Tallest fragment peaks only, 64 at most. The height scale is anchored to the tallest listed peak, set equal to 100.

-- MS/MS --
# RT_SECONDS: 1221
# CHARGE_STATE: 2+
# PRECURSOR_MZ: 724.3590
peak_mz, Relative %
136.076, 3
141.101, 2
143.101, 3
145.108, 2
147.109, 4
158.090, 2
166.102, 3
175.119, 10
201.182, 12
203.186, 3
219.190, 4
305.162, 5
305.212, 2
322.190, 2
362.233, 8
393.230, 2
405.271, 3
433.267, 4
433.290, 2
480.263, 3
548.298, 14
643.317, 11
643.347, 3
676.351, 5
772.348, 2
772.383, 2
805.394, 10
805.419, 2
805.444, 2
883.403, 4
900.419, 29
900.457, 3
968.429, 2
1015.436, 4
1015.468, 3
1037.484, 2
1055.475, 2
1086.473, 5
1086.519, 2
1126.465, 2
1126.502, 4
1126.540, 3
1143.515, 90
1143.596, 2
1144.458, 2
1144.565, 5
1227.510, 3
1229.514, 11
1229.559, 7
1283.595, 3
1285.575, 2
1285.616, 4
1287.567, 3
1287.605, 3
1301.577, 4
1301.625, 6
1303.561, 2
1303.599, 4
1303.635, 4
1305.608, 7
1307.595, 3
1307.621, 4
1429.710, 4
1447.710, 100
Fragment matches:
y1	175.12
y2	322.19
y3	393.23
y4	480.26
y5	643.32
y6	772.35
y7	900.42
y8	1015.44
y9	1086.47
b1	362.23
b2	433.27
b3	548.30
b4	676.35
b5	805.39
b7	1055.48
b8	1126.54
y1-NH3	158.09
y2-NH3	305.16
y7-NH3	883.40
b7-H2O	1037.48
a2	405.27
parent	1447.71
imm Y	136.08
whole tag	305.21
Peptide call: [iTRAQ8plex]-GADQEYSAFR (prob. 99%)
Matched intensity: 50%
Protein match: Glutamate receptor (GRIA2, A0ABI7X2H3)
Species: Felis catus
Precursor neutral mass: 1446.703 Da
Order not shown by the fragments: none

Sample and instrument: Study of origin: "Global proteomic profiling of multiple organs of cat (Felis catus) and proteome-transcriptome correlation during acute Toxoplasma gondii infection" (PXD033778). Sample species: Felis catus. The sample: time: 7 days post-infection. Cleaved with trypsin. The peptides were measured on TripleTOF 5600.